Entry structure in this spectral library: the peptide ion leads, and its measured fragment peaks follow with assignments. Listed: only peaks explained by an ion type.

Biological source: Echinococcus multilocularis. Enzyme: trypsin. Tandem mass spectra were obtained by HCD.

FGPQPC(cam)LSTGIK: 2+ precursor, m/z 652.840
- 101.071 | 23% [immonium Q]
- 120.081 | 23% [immonium F]
- 129.102 | 34% [y1-H2O]
- 130.086 | 7% [y1-NH3]
- 133.043 | 4% [immonium C(cam)]
- 147.113 | 13% [y1]
- 177.102 | 4% [a2]
- 205.098 | 4% [b2]
- 283.140 | 12% [int(GPQ)]
- 302.150 | 4% [b3]
- 317.217 | 5% [y3]
- 371.173 | 7% [int(PC(cam)L)]
- 402.214 | 4% [a4]
- 418.267 | 9% [y4]
- 430.206 | 4% [b4]
- 438.236 | 7% [y8 2+]
- 458.208 | 4% [int(PC(cam)LS)]
- 493.260 | 4% [y9-H2O 2+]
- 505.298 | 13% [y5]
- 542.279 | 9% [y10-NH3 2+]
- 550.789 | 4% [y10 2+]
- 616.277 | 4% [int(PC(cam)LSTG)]
- 618.385 | 8% [y6]
- 778.414 | 6% [y7]
- 857.452 | 4% [y8-H2O]
- 875.466 | 100% [y8]
- 986.500 | 10% [y9-NH3]
- 1100.568 | 3% [y10]
Assignment confidence: 99%

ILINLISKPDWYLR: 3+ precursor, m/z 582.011
- 136.076 | 7% [immonium Y]
- 159.092 | 3% [immonium W]
- 173.128 | 4% [int(IS-CO)]
- 175.119 | 17% [y1]
- 183.113 | 11% [int(IS-H2O)]
- 198.124 | 6% [int(SK-H2O)]
- 199.181 | 100% [a2]
- 200.140 | 37% [int(IN-CO)]
- 201.124 | 7% [int(IS)]
- 213.087 | 2% [int(PD)]
- 216.134 | 23% [int(SK)]
- 227.175 | 53% [b2]
- 228.134 | 81% [int(IN)]
- 288.203 | 3% [y2]
- 296.197 | 9% [int(LIS-H2O)]
- 314.209 | 2% [int(LIS)]
- 341.218 | 59% [int(LIN)]
- 425.215 | 4% [y6 2+]
- 426.308 | 5% [a4]
- 437.277 | 3% [b4-NH3]
- 451.266 | 3% [y3]
- 454.302 | 10% [b4]
- 489.263 | 7% [y7 2+]
- 532.781 | 6% [y8 2+]
- 589.321 | 7% [y9 2+]
- 637.347 | 40% [y4]
- 645.864 | 4% [y10 2+]
- 646.365 | 4% [y10 2+ M+1]
- 694.369 | 4% [y11-NH3 2+]
- 702.887 | 10% [y11 2+]
- 752.369 | 6% [y5]
- 759.421 | 8% [y12 2+]
- 815.969 | 4% [y13 2+]
- 832.396 | 4% [y6-NH3]
- 849.425 | 97% [y6]
- 977.522 | 13% [y7]
- 1047.527 | 3% [y8-NH3]
- 1064.552 | 63% [y8]
- 1177.635 | 22% [y9]
- 1290.719 | 5% [y10]
Assignment confidence: 99%

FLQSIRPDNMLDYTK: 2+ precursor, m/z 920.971
- 129.102 | 56% [y1-H2O]
- 130.086 | 37% [y1-NH3]
- 136.076 | 57% [immonium Y]
- 147.113 | 60% [y1]
- 230.150 | 13% [y2-H2O]
- 233.165 | 41% [a2]
- 237.123 | 5% [int(YT-CO)]
- 248.160 | 62% [y2]
- 251.102 | 9% [int(DY-CO)]
- 261.160 | 14% [b2]
- 265.118 | 5% [int(YT)]
- 279.098 | 7% [int(DY)]
- 389.219 | 11% [b3]
- 393.211 | 6% [y3-H2O]
- 411.223 | 48% [y3]
- 526.250 | 28% [y4]
- 536.284 | 6% [b9 2+]
- 601.806 | 8% [b10 2+]
- 639.333 | 6% [y5]
- 683.342 | 5% [y11 2+]
- 686.282 | 7% [int(PDNMLD)]
- 715.851 | 6% [b12 2+]
- 745.437 | 27% [b6]
- 770.362 | 4% [y6]
- 790.891 | 7% [y13 2+]
- 884.422 | 10% [y7]
- 911.964 | 6% [parent-H2O 2+]
- 912.454 | 16% [parent-NH3 2+]
- 957.514 | 34% [b8]
- 1071.566 | 13% [b9]
- 1096.505 | 11% [y9]
- 1174.598 | 10% [a10]
- 1202.597 | 26% [b10]
- 1252.593 | 6% [y10]
- 1315.678 | 18% [b11]
- 1430.711 | 100% [b12]
- 1452.720 | 9% [y12]
- 1580.750 | 5% [y13]
- 1593.788 | 13% [b13]
- 1666.833 | 5% [a14]
- 1694.825 | 7% [b14]
Assignment confidence: 99%